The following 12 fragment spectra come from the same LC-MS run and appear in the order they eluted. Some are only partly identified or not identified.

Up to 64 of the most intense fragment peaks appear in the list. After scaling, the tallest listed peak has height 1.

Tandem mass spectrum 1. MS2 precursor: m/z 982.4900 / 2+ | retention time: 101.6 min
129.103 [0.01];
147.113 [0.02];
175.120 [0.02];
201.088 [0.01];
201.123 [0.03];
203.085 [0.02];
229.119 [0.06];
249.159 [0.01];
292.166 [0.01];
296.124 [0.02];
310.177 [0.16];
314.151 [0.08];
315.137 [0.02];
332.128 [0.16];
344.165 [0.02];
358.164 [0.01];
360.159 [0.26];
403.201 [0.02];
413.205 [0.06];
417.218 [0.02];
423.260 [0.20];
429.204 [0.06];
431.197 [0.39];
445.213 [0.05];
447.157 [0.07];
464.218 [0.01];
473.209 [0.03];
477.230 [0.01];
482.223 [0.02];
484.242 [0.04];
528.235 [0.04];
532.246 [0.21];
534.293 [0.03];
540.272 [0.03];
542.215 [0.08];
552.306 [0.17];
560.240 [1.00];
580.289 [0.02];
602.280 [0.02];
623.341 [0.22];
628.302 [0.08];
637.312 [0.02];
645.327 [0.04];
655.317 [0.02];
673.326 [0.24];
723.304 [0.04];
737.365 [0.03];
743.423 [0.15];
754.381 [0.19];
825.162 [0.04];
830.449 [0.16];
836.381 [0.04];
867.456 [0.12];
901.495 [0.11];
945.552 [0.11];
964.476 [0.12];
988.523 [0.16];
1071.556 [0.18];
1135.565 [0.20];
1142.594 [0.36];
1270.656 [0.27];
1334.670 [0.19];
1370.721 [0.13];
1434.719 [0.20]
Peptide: VDPSEVQAM[Oxidation]SASPNPFLR with an M+3 precursor (prob. 90%)
Elemental formula: C84H133N23O29S; Matched intensity: 24%; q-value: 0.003
Interpreted peaks: y11-CH4SO+ (1142.594) | y12-CH4SO+ (1270.656) | y10+ (1135.565) | y12+ (1334.670) | y9+ (988.523) | y7+ (830.449) | y6+ (743.423) | y8+ (901.495) | b5+ (528.235) | y1+ (175.120)

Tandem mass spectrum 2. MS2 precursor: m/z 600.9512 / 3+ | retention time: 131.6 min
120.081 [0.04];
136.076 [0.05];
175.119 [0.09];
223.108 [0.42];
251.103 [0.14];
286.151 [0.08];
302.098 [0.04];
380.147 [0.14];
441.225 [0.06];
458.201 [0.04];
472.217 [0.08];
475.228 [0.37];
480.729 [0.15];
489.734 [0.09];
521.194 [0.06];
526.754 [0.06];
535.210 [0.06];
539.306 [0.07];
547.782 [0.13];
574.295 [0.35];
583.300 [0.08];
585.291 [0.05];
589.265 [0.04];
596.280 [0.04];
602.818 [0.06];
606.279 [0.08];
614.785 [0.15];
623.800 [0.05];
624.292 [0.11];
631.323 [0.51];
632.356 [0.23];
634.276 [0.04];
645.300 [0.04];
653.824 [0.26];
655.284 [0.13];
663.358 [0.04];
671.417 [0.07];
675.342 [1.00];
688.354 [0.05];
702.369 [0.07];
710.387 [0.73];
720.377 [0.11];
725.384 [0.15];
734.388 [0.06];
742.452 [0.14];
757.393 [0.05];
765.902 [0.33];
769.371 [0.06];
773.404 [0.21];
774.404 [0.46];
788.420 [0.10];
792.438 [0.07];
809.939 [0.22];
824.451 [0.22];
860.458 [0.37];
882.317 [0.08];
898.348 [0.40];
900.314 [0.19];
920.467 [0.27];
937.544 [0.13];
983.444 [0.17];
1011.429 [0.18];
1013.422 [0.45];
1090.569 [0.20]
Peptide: SYELPDGNIITVGNER plus an aluminium ion in place of three protons (+23.958 Da), site not determined (prob. 90%)
Interpreted peaks: y6+ (675.342) | b9+ (1013.422) | a2+ (223.108) | y4+ (475.228) | y5+ (574.295) | b8+ (900.314) | b2+ (251.103) | b3+ (380.147) | y7+ (788.420) | y1+ (175.119) | b8-H2O+ (882.317) | y2-H2O+ (286.151) | y11++ (606.279) | PD[Cation:Al]GNI internal (521.194) | imm Y (136.076) | PD[Cation:Al]GNII internal (634.276) | y4-NH3+ (458.201)

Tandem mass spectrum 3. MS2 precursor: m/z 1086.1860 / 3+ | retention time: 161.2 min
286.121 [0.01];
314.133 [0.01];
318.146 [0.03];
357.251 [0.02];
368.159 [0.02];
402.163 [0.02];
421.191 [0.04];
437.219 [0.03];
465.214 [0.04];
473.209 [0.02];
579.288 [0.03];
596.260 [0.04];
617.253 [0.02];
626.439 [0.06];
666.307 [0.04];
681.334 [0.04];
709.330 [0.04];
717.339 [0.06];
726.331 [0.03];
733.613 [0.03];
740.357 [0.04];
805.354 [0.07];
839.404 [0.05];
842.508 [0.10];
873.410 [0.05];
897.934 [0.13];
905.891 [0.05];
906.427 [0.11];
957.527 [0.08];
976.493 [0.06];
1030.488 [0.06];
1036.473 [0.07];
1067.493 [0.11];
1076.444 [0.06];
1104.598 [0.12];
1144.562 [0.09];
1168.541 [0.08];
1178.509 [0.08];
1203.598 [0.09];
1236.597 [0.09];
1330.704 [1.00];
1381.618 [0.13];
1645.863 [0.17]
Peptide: MPGYFIKDDEEHFSNN[Deamidated]PEFDTDRIPIK with an M+1 precursor (prob. 55%) or MPGYFIKDDEEHFSNNPEFDTDRIPIK with an M+2 precursor (prob. 30%)
Deamidation and a 13C precursor both add about 1 Da.
Interpreted peaks for the first candidate: y11+ (1330.704) | y9+ (1104.598) | b9+ (1067.493) | y7+ (842.508) | y8+ (957.527) | b10-H2O+ (1178.509) | b13++ (805.354) | b18++ (1076.444) | y5+ (626.439) | y17++ (1030.488) | b15++ (905.891) | b6+ (709.330) | PGYF internal (465.214) | b5+ (596.260) | PGY internal (318.146) | y3+ (357.251) | GYF internal (368.159) | b3+ (286.121)

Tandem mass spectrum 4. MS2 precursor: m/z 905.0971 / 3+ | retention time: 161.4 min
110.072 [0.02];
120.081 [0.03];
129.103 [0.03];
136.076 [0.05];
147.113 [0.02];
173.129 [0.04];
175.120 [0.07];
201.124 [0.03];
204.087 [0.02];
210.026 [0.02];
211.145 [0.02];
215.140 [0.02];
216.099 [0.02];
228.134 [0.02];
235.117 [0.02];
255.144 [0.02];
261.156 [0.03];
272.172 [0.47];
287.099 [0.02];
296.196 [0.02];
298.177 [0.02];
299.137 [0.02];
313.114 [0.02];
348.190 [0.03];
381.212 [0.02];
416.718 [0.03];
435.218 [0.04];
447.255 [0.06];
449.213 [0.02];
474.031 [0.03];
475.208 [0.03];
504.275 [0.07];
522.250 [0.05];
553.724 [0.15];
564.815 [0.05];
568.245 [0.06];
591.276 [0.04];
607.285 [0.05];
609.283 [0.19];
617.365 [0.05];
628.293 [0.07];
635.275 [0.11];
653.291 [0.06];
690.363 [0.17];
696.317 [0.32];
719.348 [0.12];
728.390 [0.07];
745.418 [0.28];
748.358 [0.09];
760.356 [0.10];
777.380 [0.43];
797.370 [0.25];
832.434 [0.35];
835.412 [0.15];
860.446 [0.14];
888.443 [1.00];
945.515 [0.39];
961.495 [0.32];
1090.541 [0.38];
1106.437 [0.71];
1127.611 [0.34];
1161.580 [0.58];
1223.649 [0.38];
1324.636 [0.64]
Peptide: GDNASYM[Oxidation]PHVSLVYAETDQLSLER with an M+2 precursor (prob. 90%)
Elemental formula: C116H179N31O42S; Matched intensity: 28%; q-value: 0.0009
Interpreted peaks: y11+ (1324.636) | y10+ (1161.580) | y9+ (1090.541) | y8+ (961.495) | y6+ (745.418) | y7+ (860.446) | y6-NH3+ (728.390) | y4+ (504.275) | y1+ (175.120) | imm Y (136.076) | y5+ (617.365) | b3+ (287.099) | imm H (110.072)

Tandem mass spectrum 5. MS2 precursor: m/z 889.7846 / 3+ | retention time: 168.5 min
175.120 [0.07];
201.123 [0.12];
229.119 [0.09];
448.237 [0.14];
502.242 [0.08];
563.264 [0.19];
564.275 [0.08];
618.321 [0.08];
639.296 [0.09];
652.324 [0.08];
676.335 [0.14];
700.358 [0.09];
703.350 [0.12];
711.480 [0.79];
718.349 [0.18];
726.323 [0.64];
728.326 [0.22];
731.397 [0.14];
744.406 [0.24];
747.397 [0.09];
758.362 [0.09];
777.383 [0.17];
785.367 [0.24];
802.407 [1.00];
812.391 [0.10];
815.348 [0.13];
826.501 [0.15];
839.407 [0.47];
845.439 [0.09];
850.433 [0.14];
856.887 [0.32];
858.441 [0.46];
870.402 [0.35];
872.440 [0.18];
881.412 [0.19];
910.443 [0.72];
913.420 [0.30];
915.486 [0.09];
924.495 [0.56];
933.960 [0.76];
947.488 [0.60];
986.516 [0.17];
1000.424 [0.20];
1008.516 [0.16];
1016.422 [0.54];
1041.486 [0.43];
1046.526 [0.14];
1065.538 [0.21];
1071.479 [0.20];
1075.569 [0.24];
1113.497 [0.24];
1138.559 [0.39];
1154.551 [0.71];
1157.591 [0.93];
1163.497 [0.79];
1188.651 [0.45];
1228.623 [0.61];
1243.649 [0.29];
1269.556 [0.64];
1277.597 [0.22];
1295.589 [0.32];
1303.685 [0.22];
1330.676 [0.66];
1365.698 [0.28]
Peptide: DIIEQTSNSAYLSSSNEDPQLLIK with an M+2 precursor (prob. 90%)
Elemental formula: C114H185N29O44; Matched intensity: 13%; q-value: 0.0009
Interpreted peaks: y6+ (711.480) | y12+ (1330.676) | b10-H2O+ (1041.486) | y11+ (1243.649) | y7+ (826.501) | a2+ (201.123) | b6+ (700.358) | b2+ (229.119)

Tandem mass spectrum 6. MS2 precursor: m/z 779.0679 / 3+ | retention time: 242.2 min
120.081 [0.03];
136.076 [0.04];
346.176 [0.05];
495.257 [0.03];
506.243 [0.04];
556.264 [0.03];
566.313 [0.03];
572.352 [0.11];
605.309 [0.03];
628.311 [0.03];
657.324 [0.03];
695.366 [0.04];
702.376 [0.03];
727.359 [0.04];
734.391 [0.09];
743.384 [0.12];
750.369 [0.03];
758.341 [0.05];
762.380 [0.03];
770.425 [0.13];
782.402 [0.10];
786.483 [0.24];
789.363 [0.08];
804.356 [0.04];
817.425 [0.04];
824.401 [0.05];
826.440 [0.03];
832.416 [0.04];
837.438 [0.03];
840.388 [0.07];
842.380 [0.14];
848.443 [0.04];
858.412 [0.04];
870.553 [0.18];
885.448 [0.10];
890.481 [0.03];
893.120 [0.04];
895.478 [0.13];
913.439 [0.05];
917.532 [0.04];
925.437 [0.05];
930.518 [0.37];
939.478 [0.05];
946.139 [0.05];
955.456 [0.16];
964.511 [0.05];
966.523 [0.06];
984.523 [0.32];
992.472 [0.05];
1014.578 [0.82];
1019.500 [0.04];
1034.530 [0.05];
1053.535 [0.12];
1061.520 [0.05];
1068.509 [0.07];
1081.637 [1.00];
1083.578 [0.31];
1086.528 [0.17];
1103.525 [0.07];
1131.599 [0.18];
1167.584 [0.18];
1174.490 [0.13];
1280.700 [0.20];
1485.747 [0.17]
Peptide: LGVC[Carbamidomethyl]TPETVEYAPMTLGQVLR with an M+1 precursor (prob. 90%)
Elemental formula: C102H168N26O32S2; Matched intensity: 24%; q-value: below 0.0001
Interpreted peaks: y9+ (1014.578) | y7+ (786.483) | b10+ (1086.528) | y5+ (572.352) | b10-H2O+ (1068.509) | b8-H2O+ (840.388) | b9-H2O+ (939.478) | y8+ (917.532) | imm Y (136.076) | b8+ (858.412) | b6+ (628.311) | PETVE internal (556.264)

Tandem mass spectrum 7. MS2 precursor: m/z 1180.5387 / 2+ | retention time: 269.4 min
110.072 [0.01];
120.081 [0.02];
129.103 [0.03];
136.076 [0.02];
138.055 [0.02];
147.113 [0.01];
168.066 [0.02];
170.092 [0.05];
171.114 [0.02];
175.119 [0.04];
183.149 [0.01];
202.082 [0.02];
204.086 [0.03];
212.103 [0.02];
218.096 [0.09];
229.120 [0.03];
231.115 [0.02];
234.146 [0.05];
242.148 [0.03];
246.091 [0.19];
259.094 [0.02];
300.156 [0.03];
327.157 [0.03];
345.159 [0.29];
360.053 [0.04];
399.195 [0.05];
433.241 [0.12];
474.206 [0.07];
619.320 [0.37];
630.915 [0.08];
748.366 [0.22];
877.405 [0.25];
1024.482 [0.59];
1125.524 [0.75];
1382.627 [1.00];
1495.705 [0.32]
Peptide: NMVESSGASIEQTFEEWAQSK with an M+2 precursor (prob. 99%)
Elemental formula: C100H152N26O38S; Matched intensity: 90%; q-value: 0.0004
Interpreted peaks: y11+ (1382.627) | y9+ (1125.524) | y8+ (1024.482) | y5+ (619.320) | y12+ (1495.705) | b3+ (345.159) | y7+ (877.405) | y6+ (748.366) | b2+ (246.091) | y4+ (433.241) | a2+ (218.096) | b4+ (474.206) | y2+ (234.146) | VE internal (229.120) | y1-H2O+ (129.103) | EE internal (259.094) | imm F (120.081) | MV internal (231.115) | y1+ (147.113)

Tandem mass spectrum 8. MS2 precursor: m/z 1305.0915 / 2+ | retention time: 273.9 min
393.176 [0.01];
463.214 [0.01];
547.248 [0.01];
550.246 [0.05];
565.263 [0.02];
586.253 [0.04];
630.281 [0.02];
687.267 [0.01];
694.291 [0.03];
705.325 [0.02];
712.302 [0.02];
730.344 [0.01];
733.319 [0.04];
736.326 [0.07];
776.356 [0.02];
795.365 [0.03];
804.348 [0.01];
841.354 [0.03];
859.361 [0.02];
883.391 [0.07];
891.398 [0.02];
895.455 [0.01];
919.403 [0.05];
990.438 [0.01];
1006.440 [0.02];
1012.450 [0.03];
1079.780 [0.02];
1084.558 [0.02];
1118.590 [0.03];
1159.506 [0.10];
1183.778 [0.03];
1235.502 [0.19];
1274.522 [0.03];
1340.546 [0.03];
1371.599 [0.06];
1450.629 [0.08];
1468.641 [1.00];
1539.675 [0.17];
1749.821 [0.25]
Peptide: ATYQTM[Oxidation]FPIAPPDFEFWSGGDSK with an M+1 precursor (prob. 99%)
Elemental formula: C121H166N26O37S; Matched intensity: 81%; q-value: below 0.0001
Interpreted peaks: y13+ (1468.641) | y16+ (1749.821) | y14+ (1539.675) | y10+ (1159.506) | y13-H2O+ (1450.629) | y8+ (883.391) | y7+ (736.326) | y12+ (1371.599) | y6+ (550.246) | PPDFEF internal (733.319) | PPDFE internal (586.253) | y11+ (1274.522) | b7-CH4SO+ (795.365) | y9+ (1012.450) | b7-H2O+ (841.354) | b6-H2O+ (694.291) | b7+ (859.361) | b6+ (712.302) | b5+ (565.263) | y5+ (463.214) | b5-H2O+ (547.248) | TYQ internal (393.176)

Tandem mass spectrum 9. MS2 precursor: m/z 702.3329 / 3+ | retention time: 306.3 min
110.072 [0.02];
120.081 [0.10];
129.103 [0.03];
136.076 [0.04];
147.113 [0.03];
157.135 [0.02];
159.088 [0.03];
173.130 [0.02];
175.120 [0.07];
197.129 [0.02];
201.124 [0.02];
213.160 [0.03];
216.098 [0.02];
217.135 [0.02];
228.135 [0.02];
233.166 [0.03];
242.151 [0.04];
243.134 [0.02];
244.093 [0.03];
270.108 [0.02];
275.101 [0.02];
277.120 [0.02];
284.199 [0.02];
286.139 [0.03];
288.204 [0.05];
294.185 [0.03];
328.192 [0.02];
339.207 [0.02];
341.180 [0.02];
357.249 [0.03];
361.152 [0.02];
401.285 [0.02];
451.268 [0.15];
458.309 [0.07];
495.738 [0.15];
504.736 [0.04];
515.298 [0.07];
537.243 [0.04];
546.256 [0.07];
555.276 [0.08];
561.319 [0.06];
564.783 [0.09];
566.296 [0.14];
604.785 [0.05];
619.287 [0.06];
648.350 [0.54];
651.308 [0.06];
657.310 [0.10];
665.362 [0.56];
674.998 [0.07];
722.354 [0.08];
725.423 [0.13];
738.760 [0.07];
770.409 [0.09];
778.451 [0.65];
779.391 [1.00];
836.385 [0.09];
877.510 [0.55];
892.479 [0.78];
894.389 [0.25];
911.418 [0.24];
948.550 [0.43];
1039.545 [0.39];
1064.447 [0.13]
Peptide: ASTDGLFENEFIMSC[Carbamidomethyl]LLR with an M+2 precursor (prob. 50%) or ASTDGLFEN[Deamidated]EFIMSC[Carbamidomethyl]LLR with an M+1 precursor (prob. 40%)
Deamidation and a 13C precursor both add about 1 Da.
Interpreted peaks for the first candidate: y6+ (779.391) | y7+ (892.479) | y5+ (648.350) | y8+ (1039.545) | b10+ (1064.447) | imm F (120.081) | y1+ (175.120) | y4+ (561.319) | y2+ (288.204) | DGL internal (286.139) | y3+ (401.285)

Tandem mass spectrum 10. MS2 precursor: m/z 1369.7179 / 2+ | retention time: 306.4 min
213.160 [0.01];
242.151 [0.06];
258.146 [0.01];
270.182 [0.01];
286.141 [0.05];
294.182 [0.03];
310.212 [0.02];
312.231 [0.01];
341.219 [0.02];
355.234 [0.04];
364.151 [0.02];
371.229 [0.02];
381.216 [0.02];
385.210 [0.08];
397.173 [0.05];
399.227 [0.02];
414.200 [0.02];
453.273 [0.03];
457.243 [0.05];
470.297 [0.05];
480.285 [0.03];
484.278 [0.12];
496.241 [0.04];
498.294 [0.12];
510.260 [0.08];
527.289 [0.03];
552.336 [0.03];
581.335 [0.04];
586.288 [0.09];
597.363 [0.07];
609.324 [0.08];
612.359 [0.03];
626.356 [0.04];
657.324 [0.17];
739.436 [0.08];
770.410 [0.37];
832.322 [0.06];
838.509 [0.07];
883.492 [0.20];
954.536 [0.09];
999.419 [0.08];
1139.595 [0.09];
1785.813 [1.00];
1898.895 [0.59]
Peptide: LQLN[Deamidated]GLVVIGGDDSNTNAAILAEYFK with an M+2 precursor (prob. 90%)
Elemental formula: C122H194N30O41; Matched intensity: 77%
Interpreted peaks: y17+ (1785.813) | y18+ (1898.895) | y6+ (770.410) | y7+ (883.492) | y5+ (657.324) | y8+ (954.536) | y4+ (586.288) | y10+ (1139.595) | b7+ (739.436) | N[Deamidated]GLV internal (385.210) | b5-NH3+ (510.260) | b8+ (838.509) | b2+ (242.151) | y3+ (457.243) | LN[Deamidated]G internal (286.141) | b3+ (355.234) | y2+ (294.182) | b5+ (527.289) | AEY internal (364.151) | LN[Deamidated]GL internal (399.227) | QLN[Deamidated]G internal (414.200) | LV internal (213.160) | GLV internal (270.182) | LVV internal (312.231)

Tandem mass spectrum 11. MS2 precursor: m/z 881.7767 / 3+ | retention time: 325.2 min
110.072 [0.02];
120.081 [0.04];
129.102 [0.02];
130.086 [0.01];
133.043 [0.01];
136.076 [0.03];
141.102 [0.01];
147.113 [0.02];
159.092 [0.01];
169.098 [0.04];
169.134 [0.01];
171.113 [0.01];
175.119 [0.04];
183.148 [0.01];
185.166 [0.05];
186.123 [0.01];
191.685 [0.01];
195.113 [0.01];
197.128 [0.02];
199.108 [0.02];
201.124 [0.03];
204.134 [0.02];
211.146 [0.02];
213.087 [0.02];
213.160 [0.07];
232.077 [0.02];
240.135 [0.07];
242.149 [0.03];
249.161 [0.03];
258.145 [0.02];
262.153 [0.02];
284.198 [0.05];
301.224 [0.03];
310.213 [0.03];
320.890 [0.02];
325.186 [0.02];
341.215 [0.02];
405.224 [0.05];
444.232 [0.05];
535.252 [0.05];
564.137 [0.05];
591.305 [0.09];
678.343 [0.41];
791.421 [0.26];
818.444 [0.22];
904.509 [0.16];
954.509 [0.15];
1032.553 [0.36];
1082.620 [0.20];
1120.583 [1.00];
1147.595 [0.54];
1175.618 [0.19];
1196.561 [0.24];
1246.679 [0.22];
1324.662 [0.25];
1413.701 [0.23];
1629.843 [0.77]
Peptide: VLAC[Carbamidomethyl]PAVHTPEM[Oxidation]TVSELLSELSSR with an M+1 precursor (prob. 90%)
Elemental formula: C112H188N30O39S2; Matched intensity: 58%; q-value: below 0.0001
Interpreted peaks: y10+ (1120.583) | y15-CH4SO+ (1629.843) | b21++ (1147.595) | y6+ (678.343) | y7+ (791.421) | y8+ (904.509) | y5+ (591.305) | b2+ (213.160) | b4+ (444.232) | PAVH internal (405.224) | a2+ (185.166) | b3+ (284.198) | y1+ (175.119) | PA internal (169.098) | TV internal (201.124) | y2+ (262.153) | TP internal (199.108) | imm H (110.072) | AC[Carbamidomethyl] internal (232.077) | PA-CO internal (141.102) | imm C(cam) (133.043) | AV internal (171.113)

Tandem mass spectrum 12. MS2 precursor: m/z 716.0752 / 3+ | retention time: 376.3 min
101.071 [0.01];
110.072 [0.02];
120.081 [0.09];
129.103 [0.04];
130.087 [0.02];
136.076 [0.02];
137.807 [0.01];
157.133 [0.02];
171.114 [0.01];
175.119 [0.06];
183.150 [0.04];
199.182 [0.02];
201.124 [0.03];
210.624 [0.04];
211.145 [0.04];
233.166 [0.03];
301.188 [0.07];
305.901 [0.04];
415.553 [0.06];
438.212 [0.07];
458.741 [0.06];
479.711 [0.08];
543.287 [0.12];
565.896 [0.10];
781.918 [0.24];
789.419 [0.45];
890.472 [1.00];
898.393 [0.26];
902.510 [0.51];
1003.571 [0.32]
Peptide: TAH[Carbamidomethyl]APLIELLQIFVNQGPK (prob. 35%)
Interpreted peaks: b8+ (890.472) | y8+ (902.510) | y7+ (789.419) | b9+ (1003.571) | y5+ (543.287) | imm F (120.081) | b4+ (438.212) | y3+ (301.188) | PL internal (211.145) | y1-H2O+ (129.103) | PL-CO internal (183.150) | imm H (110.072) | y1-NH3+ (130.087) | imm Q (101.071)

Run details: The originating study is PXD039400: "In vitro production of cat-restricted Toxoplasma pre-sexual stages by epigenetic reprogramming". The study's record names Homo sapiens and Toxoplasma gondii RH. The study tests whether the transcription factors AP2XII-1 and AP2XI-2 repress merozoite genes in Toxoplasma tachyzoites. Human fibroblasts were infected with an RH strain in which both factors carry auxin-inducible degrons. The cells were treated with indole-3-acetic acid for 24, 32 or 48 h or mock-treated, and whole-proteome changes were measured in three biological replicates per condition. Conditions of this sample: strain: RH AP2XII-1 mAID / AP2XI-2 mAID; material: infected human foreskin fibroblast cells; genotype: AP2XII-1 and AP2XI-2 conditional double knockdown (auxin-inducible degron); treatment: indole-3-acetic acid (AP2 depletion); time: 48 h; medium: DMEM with 10% fetal bovine serum. Enzymatic digestion was performed using trypsin. Instrument = Q Exactive HF.